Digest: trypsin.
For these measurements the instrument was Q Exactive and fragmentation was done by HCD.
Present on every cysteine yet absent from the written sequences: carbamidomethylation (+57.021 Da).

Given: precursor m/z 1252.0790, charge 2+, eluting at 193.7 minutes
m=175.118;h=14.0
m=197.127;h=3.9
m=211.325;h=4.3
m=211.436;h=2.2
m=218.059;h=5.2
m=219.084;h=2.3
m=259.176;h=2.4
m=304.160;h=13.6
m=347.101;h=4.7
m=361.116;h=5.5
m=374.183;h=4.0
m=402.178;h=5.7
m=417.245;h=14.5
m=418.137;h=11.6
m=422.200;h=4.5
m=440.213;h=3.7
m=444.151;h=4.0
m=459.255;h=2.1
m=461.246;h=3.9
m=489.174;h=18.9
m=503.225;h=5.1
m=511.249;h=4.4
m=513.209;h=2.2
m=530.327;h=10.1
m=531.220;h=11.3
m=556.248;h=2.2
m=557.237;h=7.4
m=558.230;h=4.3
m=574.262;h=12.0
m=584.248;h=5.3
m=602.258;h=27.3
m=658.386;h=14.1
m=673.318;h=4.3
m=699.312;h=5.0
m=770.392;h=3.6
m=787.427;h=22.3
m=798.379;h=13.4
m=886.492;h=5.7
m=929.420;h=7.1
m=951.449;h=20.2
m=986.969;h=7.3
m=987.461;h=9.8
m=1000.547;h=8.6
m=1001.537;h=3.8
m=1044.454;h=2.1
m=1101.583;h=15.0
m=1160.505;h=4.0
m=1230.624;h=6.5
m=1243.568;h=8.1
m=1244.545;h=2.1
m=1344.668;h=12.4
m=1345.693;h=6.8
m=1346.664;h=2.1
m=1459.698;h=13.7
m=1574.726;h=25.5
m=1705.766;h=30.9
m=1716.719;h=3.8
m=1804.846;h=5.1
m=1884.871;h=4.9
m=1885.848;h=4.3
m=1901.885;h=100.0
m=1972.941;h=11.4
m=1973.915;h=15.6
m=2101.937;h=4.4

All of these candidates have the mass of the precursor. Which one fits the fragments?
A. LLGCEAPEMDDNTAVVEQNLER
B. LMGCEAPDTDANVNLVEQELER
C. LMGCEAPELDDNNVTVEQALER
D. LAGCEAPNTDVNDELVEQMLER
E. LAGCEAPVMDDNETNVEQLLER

LAGCEAPVMDDNETNVEQLLER, listed as E. The number of matched b and y ions is 3 for A, 3 for B, 3 for C, 13 for D and 28 for E.

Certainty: 99%
Ions assigned:
175.12	y1
197.13	int(PV)
218.06	int(GC)
304.16	y2
347.10	int(GCE)
361.12	int(CEA)
374.18	a4
402.18	b4
417.25	y3
418.14	int(AGCE)
503.23	a5
513.21	b5-H2O
530.33	y4
531.22	b5
574.26	a6
584.25	b6-H2O
602.26	b6
658.39	y5
699.31	b7
770.39	y6-NH3
787.43	y6
798.38	b8
886.49	y7
929.42	b9
951.45	y16 2+
986.97	y17 2+
1000.55	y8
1044.45	b10
1101.58	y9
1230.62	y10
1243.57	precursor-NH3 2+
1344.67	y11
1459.70	y12
1574.73	y13
1705.77	y14
1716.72	b16
1804.85	y15
1884.87	y16-NH3
1901.89	y16
1972.94	y17
2101.94	y18